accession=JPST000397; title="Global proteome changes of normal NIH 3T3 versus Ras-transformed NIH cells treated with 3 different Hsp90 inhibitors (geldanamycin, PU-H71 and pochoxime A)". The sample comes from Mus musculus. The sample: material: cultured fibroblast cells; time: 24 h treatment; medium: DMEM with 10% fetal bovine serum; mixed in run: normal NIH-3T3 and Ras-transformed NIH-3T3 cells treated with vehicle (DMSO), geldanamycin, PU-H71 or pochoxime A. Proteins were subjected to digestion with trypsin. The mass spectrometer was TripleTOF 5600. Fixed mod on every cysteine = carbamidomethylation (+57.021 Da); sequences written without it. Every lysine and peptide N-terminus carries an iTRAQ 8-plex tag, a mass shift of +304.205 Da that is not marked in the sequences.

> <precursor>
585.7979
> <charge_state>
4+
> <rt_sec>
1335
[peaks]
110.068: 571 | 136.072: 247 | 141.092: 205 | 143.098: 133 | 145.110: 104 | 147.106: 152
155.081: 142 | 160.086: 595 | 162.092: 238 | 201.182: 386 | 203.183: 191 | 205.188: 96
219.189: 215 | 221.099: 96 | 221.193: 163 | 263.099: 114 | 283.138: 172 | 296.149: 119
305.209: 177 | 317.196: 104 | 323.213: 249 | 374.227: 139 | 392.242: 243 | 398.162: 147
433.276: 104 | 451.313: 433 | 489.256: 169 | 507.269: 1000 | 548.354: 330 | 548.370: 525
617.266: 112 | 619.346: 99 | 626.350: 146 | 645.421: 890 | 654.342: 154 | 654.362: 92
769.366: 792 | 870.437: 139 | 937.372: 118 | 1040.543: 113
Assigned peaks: 110.068 (immonium H), 155.081 (internal PG), 263.099 (internal DF), 283.138 (internal PGQ), 305.209 (cleaved tag), 323.213 (y3(2+)), 392.242 (b1), 398.162 (internal DPGQ), 451.313 (y1), 489.256 (b2-H2O), 507.269 (b2), 548.370 (y2), 626.350 (a3), 645.421 (y3), 654.342 (b3), 769.366 (b4)
Putative peptide: SDFDPGQDTYQHPPK (confidence 99%)
PTMs: only the fixed ones
Matched intensity: 58%
Bond coverage: 7 of 14
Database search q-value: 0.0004
From protein: Aconitate hydratase, mitochondrial (Aco2, Q99KI0)
Taxon: Mus musculus
Observed mass: 2339.162 Da